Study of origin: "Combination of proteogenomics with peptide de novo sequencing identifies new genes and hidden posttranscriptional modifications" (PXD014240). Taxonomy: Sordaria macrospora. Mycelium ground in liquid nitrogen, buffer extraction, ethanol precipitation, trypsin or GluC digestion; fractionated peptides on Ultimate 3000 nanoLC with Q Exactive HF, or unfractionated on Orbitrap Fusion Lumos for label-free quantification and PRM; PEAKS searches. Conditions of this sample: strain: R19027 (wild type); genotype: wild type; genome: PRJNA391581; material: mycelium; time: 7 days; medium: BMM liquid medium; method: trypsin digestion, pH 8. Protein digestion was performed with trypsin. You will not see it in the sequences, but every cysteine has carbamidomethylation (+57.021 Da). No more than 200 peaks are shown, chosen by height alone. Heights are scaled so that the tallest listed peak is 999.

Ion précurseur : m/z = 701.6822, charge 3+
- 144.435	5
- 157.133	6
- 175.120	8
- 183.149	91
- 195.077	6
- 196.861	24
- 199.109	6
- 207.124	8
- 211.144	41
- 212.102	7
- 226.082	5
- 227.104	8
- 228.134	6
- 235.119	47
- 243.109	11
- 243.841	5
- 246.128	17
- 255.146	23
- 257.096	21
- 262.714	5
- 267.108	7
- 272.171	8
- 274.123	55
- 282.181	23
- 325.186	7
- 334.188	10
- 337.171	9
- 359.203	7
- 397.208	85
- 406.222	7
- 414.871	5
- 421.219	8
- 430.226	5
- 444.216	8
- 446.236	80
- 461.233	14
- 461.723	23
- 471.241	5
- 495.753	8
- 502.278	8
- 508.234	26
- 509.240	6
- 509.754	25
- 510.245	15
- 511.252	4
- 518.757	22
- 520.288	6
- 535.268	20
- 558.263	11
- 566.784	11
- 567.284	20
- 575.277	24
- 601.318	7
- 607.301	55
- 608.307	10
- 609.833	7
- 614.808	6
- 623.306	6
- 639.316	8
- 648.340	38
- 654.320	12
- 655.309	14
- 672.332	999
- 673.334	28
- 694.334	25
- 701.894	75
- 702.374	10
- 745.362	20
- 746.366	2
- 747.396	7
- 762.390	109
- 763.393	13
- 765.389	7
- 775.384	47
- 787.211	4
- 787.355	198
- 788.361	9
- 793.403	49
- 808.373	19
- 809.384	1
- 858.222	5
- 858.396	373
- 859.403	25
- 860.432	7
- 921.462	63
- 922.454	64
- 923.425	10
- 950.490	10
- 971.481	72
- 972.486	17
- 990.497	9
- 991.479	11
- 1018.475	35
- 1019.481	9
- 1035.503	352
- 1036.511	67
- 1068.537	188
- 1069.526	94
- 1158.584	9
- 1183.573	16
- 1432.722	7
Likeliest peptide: LCPHVSVQNPLADPESSPR [0.99]
Molecular formula: C89H143N27O30S
Calculated mass: 2102.0215 Da
Mass error: +1.6 ppm
Matched intensity: 78%
Bonds covered: 16 of 18
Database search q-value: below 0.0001
Taxon: Sordaria macrospora
Neutral mass: 2102.025 Da
Residues the ladder does not order: L1-C2, P3-H4
Assigned peaks: 175.120 (y1) | 183.149 (PL-CO internal) | 199.109 (PE-CO internal) | 207.124 (PH-CO internal) | 211.144 (PL internal) | 212.102 (NP internal) | 227.104 (PE internal) | 228.134 (VQ internal) | 235.119 (PH internal) | 243.109 (QN internal) | 246.128 (a2) | 255.146 (y2-NH3) | 272.171 (y2) | 274.123 (b2) | 282.181 (PLA internal) | 325.186 (NPL internal) | 334.188 (PHV internal) | 359.203 (y3) | 397.208 (b7^2) | 421.219 (PHVS internal) | 446.236 (y4) | 461.233 (b8^2) | 508.234 (b4) | 509.240 (b4 iso1) | 520.288 (PHVSV internal) | 566.784 (b10^2) | 575.277 (y5) | 607.301 (b5) | 608.307 (b5 iso1) | 614.808 (b11-NH3^2) | 623.306 (PLADPE internal) | 654.320 (y6-H2O) | 655.309 (y6-NH3) | 672.332 (y6) | 673.334 (y6 iso1) | 694.334 (b6) | 787.355 (y7) | 788.361 (y7 iso1) | 793.403 (b7) | 858.396 (y8) | 859.403 (y8 iso1) | 921.462 (b8) | 971.481 (y9) | 972.486 (y9 iso1) | 1018.475 (b9-NH3) | 1019.481 (b9-NH3 iso1) | 1035.503 (b9) | 1036.511 (b9 iso1) | 1068.537 (y10)